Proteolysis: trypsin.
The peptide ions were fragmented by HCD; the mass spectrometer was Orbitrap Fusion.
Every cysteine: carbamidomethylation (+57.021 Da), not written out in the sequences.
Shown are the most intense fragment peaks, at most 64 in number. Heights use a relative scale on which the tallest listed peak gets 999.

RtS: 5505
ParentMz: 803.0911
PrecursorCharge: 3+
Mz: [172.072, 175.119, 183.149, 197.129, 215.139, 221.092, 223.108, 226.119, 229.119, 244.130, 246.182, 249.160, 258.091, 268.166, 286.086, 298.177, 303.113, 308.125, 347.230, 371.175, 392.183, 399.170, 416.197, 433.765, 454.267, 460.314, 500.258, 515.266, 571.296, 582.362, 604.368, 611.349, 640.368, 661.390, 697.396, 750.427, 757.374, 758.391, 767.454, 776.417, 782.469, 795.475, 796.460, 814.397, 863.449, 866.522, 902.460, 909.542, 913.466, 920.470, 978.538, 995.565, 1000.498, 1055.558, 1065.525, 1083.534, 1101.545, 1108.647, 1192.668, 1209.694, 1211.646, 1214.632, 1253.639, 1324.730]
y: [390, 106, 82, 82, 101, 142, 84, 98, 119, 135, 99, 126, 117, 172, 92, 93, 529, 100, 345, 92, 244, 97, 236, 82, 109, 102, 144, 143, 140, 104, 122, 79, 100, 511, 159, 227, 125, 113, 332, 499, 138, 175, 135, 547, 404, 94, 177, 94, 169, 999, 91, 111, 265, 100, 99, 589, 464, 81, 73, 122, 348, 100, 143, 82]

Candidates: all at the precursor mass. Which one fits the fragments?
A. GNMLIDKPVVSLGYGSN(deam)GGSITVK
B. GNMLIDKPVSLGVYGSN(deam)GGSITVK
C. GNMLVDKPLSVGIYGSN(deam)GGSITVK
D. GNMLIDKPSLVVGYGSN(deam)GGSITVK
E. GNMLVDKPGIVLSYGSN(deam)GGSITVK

C, which is GNMLVDKPLSVGIYGSN(deam)GGSITVK.

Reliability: secure
Fragment ions: 920.470 [y10], 1083.534 [y11], 303.113 [b3], 661.390 [y7], 776.417 [y8], 863.449 [y9], 172.072 [b2], 1211.646 [b12], 347.230 [y3], 416.197 [b4], 902.460 [b18^2], 515.266 [b5], 1253.639 [y13], 221.092 [int. YG], 244.130 [int. DK], 604.368 [y6], 758.391 [b7], 454.267 [int. DKPL], 460.314 [y4], 215.139 [int. IT], 308.125 [int. YGS], 1055.558 [b10], 246.182 [y2], 1065.525 [y11-H2O], 399.170 [b4-NH3], 298.177 [int. PLS], 286.086 [b3-NH3], 197.129 [int. IT-H2O], 1324.730 [b13]